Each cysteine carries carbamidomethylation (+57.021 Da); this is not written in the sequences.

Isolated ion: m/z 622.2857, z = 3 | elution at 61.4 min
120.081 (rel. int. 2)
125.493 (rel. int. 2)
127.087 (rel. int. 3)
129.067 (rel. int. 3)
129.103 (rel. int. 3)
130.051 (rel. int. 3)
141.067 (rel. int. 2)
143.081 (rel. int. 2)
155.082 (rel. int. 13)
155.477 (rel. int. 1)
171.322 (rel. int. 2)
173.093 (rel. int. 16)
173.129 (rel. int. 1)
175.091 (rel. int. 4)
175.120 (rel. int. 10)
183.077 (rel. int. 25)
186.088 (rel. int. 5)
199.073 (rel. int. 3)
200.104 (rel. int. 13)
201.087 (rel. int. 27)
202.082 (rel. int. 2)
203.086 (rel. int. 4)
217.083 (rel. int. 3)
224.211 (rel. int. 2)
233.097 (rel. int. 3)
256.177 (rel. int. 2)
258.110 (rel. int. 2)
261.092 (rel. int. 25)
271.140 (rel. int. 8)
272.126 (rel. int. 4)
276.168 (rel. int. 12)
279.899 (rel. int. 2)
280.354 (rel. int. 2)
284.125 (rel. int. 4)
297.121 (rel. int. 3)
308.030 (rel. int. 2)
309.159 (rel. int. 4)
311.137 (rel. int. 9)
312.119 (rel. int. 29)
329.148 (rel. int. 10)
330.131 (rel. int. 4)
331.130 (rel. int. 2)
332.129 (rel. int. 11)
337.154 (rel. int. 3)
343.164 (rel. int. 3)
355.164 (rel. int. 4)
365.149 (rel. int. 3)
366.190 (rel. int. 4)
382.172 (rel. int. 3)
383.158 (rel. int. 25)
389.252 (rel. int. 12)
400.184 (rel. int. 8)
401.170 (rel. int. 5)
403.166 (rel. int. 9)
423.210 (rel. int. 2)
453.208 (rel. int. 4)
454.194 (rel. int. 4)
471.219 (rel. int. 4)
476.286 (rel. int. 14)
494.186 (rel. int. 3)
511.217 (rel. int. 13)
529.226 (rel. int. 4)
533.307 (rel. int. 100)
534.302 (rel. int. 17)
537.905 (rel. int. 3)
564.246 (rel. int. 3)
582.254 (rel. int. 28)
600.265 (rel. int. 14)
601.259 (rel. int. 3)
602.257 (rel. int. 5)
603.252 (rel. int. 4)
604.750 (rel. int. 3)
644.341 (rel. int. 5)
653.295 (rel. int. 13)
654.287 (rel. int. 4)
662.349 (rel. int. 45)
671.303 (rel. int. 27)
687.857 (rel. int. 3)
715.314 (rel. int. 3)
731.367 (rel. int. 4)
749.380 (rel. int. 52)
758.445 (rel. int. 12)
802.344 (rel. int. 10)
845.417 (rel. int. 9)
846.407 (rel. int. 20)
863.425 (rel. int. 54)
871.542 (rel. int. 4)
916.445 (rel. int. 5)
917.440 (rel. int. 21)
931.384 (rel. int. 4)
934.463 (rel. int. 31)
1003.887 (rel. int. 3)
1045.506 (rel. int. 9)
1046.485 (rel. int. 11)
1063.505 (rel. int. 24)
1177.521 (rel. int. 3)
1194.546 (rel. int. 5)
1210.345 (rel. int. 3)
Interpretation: EAEAQAAMEANSEGSLTR - confident, 99%
PTMs: none
Elemental formula: C73H121N23O32S
Mass error: +4.5 ppm
Intensity explained: 83%
Backbone bonds with an ion: 16 of 17
From protein: Complexin-1 (CPLX1, O14810)
Residues: 79-96
Organism: Homo sapiens
Neutral mass: 1863.835 Da
Stretches of unproven order: E1-A2
Annotation: {"533.307": "y5", "863.425": "y8", "749.380": "y7", "662.349": "y6", "934.463": "y9", "312.119": "b3-H2O", "582.254": "b6-H2O", "671.303": "b7", "201.087": "b2", "261.092": "int. ME", "183.077": "b2-H2O", "383.158": "b4-H2O", "1063.505": "y10", "917.440": "y9-NH3", "846.407": "y8-NH3", "173.093": "a2", "600.265": "b6", "476.286": "y4", "653.295": "b7-H2O", "511.217": "b5-H2O", "200.104": "int. AQ", "276.168": "y2", "389.252": "y3", "332.129": "int. AME", "1046.485": "y10-NH3", "175.120": "y1", "329.148": "int. EAQ", "802.344": "b8", "403.166": "int. AAME", "311.137": "int. EAQ-H2O", "845.417": "y8-H2O", "271.140": "int. AQA", "400.184": "int. AEAQ", "186.088": "int. AN", "401.170": "b4", "916.445": "y9-H2O", "1194.546": "y11", "644.341": "y6-H2O", "366.190": "y7-H2O²⁺", "175.091": "int. AM-CO", "529.226": "b5", "272.126": "int. AEA", "203.086": "int. AM", "931.384": "b9", "330.131": "b3", "731.367": "y7-H2O", "199.073": "int. SE-H2O", "1177.521": "y11-NH3", "217.083": "int. SE", "233.097": "int. ME-CO", "423.210": "y8-H2O²⁺", "202.082": "int. NS", "143.081": "int. AA"}

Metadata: The sample derives from Homo sapiens. Proteins were subjected to digestion with trypsin. Method used for fragmentation: HCD.